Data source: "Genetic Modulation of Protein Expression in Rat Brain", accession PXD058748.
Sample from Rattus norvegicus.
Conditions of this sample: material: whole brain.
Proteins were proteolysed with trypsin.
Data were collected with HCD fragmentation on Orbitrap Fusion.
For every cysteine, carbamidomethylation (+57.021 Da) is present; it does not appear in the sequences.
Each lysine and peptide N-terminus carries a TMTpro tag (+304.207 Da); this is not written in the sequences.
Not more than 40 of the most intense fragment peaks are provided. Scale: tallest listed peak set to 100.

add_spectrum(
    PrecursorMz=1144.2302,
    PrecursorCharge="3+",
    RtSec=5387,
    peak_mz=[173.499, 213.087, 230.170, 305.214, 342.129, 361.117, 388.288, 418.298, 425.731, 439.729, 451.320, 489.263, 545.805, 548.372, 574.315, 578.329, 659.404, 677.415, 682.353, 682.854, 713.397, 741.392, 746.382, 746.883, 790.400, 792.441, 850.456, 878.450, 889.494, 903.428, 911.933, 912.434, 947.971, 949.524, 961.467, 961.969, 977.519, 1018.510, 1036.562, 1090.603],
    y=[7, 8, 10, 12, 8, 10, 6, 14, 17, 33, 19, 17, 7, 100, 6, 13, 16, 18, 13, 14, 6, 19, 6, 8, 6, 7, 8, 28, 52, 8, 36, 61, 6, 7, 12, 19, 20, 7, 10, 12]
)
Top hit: LCYHVLGTDQSEDVLCAEFPDEPK
Estimated confidence: 99%
Modifications: only the fixed ones; Chemical formula: C138[13C]14H234N32[15N]4O49S2; Calculated mass: 3429.6718 Da; Mass error: -0.9 ppm; Intensity explained: 91%; Protein match: Prolyl endopeptidase (Prep, O70196); Protein positions: 210-233; Taxon: Rattus norvegicus; Precursor neutral mass: 3429.669 Da
Peak annotations: 213.087 is PD internal | 305.214 is tag ion | 342.129 is PDE internal | 361.117 is CAE internal | 418.298 is b1+ | 439.729 is b4++ | 451.320 is y1+ | 489.263 is b5++ | 545.805 is b6++ | 548.372 is y2+ | 574.315 is b7++ | 578.329 is b2+ | 659.404 is y3-H2O+ | 677.415 is y3+ | 682.353 is b9++ | 682.854 is b9++ M+1 | 713.397 is a3+ | 741.392 is b3+ | 746.382 is b10++ | 746.883 is b10++ M+1 | 792.441 is y4+ | 850.456 is a4+ | 878.450 is b4+ | 889.494 is y5+ | 903.428 is b13-NH3++ | 911.933 is b13++ | 912.434 is b13++ M+1 | 949.524 is a5+ | 961.467 is b14++ | 961.969 is b14++ M+1 | 977.519 is b5+ | 1036.562 is y6+ | 1090.603 is b6+